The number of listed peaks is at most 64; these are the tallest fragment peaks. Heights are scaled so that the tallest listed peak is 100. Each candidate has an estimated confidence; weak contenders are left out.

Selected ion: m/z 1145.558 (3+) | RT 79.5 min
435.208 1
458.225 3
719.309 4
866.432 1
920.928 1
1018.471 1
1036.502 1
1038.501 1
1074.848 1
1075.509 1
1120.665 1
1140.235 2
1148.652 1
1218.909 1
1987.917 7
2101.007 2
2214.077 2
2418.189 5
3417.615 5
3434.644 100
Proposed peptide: LTDQC(cam)TGLQGFLIFHSFGGGTGSGFTSLLMER
Assignment confidence: 0.90
Mods: carbamidomethylation on C5 | Elemental formula: C152H232N40O47S2 | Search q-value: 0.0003 | Precursor neutral mass: 3433.652 Da | Residues whose order the peaks leave open: L1-Q4, C5-T6, G7-Q9, G10-F11, S16-L29, M30-R32
Matched peaks:
- y3, 435.208
- y18^2, 920.928
- y19, 1987.917
- y20, 2101.007
- y21, 2214.077
- y23, 2418.189
- b4, 458.225
- b6, 719.309
- b15^2, 866.432
- y9-NH3, 1036.502
- parent, 3434.644

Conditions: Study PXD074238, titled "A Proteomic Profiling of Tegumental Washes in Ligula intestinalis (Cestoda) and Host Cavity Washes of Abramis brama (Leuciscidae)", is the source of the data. The sample: extract: PBS wash with protease inhibitors. Peptides were produced with trypsin as the protease. Acquisition instrument: timsTOF Pro.